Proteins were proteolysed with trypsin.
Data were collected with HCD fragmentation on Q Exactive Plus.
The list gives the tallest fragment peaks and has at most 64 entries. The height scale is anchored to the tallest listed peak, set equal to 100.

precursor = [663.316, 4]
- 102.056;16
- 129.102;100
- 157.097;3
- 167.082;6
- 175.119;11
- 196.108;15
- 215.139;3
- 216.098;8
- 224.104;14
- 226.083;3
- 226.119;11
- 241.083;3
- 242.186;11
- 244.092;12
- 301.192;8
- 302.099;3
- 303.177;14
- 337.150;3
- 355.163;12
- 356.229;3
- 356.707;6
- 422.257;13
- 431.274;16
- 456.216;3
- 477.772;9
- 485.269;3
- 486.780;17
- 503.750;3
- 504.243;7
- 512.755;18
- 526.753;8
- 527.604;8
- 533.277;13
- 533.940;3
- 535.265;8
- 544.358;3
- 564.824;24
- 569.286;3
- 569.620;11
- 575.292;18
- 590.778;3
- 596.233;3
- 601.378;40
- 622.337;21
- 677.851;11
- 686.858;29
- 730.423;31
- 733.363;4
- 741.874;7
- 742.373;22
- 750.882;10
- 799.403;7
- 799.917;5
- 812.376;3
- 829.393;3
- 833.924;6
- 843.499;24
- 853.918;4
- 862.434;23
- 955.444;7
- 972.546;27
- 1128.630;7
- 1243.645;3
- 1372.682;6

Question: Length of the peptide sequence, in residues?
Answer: The peptide is 23 residues long.

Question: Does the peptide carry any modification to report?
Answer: Yes. To report: phosphorylation on S9.

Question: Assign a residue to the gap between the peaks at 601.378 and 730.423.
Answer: The distance between the peaks is 129.045, which fits the residue mass of glutamate (E), 129.043.

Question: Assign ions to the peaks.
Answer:
- 102.056: immonium E
- 129.102: internal-GV-CO
- 157.097: internal-GV
- 175.119: y1
- 216.098: internal-NT
- 226.083: internal-NE-H2O
- 226.119: internal-PQ
- 242.186: b2
- 244.092: internal-NE
- 301.192: y5++
- 302.099: internal-EDG
- 303.177: y2
- 337.150: internal-PQE-H2O
- 355.163: internal-PQE
- 356.229: b3
- 356.707: y6-H2O++
- 422.257: y7++
- 431.274: y3
- 477.772: y8-H2O++
- 485.269: b4
- 486.780: y8++
- 526.753: b10-H3PO4++
- 533.277: y14+++
- 544.358: y4
- 564.824: y10++
- 590.778: b11-H3PO4++
- 601.378: y5
- 622.337: y11++
- 677.851: y12-H2O++
- 686.858: y12++
- 730.423: y6
- 741.874: y13-H2O++
- 742.373: y13-NH3++
- 750.882: y13++
- 799.403: y14++
- 812.376: b7-NH3
- 829.393: b7
- 833.924: y15-H3PO4++
- 843.499: y7
- 862.434: y16-H3PO4++
- 955.444: b9-H3PO4
- 972.546: y8
- 1128.630: y10
- 1243.645: y11
- 1372.682: y12

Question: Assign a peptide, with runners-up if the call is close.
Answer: IKNENTEGS(ph)PQEDGVELEGLKQR
Est. probability: 98%

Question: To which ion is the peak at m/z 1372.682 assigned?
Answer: m/z 1372.682 is assigned as y12, that is, the last 12 residues (EDGVELEGLKQR), charge 1+.

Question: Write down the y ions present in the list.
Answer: y1, y2, y3, y4, y5, y6, y7, y8, y10, y11, y12, y13 and y14.

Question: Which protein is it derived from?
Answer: DNA topoisomerase 2-alpha (TOP2A, P11388), residues 1239 to 1261.